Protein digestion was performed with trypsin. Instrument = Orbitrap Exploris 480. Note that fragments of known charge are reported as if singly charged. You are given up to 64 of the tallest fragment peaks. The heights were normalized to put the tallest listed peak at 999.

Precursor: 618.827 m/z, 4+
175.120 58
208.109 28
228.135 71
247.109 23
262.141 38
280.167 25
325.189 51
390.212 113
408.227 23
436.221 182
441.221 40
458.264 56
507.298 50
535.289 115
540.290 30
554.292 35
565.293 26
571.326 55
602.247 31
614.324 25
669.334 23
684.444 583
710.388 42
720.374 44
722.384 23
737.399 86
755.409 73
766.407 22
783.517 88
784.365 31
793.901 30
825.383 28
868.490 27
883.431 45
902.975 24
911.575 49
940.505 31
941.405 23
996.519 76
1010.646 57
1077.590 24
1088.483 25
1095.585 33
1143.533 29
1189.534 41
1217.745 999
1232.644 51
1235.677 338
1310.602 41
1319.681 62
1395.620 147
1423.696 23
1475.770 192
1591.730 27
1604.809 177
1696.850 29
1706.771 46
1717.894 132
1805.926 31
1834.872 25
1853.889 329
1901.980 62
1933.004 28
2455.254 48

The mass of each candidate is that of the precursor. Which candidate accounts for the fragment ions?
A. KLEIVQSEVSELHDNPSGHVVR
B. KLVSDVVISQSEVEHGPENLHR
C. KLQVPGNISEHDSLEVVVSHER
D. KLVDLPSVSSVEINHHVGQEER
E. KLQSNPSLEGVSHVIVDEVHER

KLQSNPSLEGVSHVIVDEVHER, option E. Matches among the b and y ions: 1 for A, 2 for B, 2 for C, 2 for D and 19 for E.

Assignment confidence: 0.99
Peak identities: 175.12 (y1) | 441.22 (y3) | 540.29 (y4) | 669.33 (y5) | 784.37 (y6) | 883.43 (y7) | 996.52 (y8) | 1095.59 (y9) | 1232.64 (y10) | 1319.68 (y11) | 1475.77 (y13) | 1604.81 (y14) | 1717.89 (y15) | 902.98 (y16²⁺) | 1901.98 (y17) | 571.33 (b5) | 755.41 (b7) | 868.49 (b8) | 1933.00 (b18) | 793.90 (y14-H2O²⁺) | 554.29 (b5-NH3) | 737.40 (b7-H2O) | 614.32 (p-H2O⁴⁺)